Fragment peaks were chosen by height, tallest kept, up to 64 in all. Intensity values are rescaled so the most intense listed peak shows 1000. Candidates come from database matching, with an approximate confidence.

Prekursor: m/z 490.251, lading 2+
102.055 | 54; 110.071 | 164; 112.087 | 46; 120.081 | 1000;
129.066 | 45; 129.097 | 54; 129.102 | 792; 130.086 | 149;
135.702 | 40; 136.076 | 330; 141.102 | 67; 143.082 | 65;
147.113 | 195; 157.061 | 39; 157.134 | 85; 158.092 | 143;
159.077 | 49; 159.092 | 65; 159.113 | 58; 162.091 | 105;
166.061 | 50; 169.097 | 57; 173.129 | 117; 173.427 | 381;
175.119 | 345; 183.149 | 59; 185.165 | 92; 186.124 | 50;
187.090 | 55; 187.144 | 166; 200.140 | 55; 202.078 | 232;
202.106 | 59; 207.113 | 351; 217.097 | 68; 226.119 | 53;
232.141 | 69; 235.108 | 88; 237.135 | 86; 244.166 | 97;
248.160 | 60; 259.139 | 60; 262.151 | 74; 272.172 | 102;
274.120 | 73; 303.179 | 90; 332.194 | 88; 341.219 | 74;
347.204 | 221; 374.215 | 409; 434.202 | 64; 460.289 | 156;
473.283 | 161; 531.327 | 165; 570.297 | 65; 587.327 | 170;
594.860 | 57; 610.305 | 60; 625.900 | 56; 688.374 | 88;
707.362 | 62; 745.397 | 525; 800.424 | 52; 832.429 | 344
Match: FSGTNVAAGR, 0.99
Calculated monoisotopic mass: 978.4883 Da | Backbone bonds with an ion: 9 of 9 | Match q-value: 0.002 | From protein: Calcium-transporting ATPase (atp2a1l, A0A1S3NFL1) | Location: 209-218 | Taxon: Salmo salar | Observed mass: 978.487 Da | Peptide ends: one end was not made by the enzyme | Stretches of unproven order: none
Assignments: {"175.119": "y1", "232.141": "y2", "303.179": "y3", "374.215": "y4", "473.283": "y5", "587.327": "y6", "688.374": "y7", "745.397": "y8", "832.429": "y9", "235.108": "b2", "158.092": "y1-NH3", "570.297": "y6-NH3", "217.097": "b2-H2O", "274.120": "b3-H2O", "207.113": "a2", "129.066": "int(AG)", "143.082": "int(AA)", "159.077": "int(GT)", "112.087": "R-NH3 immonium", "120.081": "F immonium"}

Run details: Salmon, beef fat and beetroot were mixed in 20% steps (21 mixtures), cooked repeatedly in ceramic vessels and the charred foodcrust was sampled after the 1st, 5th and 9th cooking and after 52 days of burial. Proteomics tested how well the recovered proteins reflect the food input. This deposit holds a few food reference runs and a foodcrust run. Peptides were generated by digestion with trypsin. Fragment spectra were generated by HCD and measured on Orbitrap Fusion.